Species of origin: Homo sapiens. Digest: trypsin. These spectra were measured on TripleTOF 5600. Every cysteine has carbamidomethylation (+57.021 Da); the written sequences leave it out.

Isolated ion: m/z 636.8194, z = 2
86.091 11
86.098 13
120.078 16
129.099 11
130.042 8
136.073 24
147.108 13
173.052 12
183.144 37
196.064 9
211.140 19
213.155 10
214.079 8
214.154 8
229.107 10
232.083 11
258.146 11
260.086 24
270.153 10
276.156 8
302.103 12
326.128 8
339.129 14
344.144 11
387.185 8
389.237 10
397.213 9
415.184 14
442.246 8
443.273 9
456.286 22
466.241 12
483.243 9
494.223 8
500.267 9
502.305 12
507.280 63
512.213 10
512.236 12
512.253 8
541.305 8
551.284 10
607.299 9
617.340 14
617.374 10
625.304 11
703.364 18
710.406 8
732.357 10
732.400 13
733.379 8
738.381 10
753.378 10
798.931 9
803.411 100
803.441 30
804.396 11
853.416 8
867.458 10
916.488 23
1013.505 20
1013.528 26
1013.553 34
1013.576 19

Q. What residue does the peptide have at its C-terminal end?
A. That is lysine (K).

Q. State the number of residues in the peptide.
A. Length: 12 residues.

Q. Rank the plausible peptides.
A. DGSPIADDLLEK (0.99)

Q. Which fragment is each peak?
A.
mz,ion
86.098,immonium L/I
173.052,b2
258.146,y2-H2O
260.086,b3
276.156,y2
339.129,b4-H2O
344.144,internal DDL
389.237,y3
507.280,y9++
512.236,internal PIADD
617.340,y5
803.411,y7
916.488,y8
1013.553,y9

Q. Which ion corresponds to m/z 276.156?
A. The peak at m/z 276.156 belongs to y2, i.e. the last 2 residues (EK), charge 1+.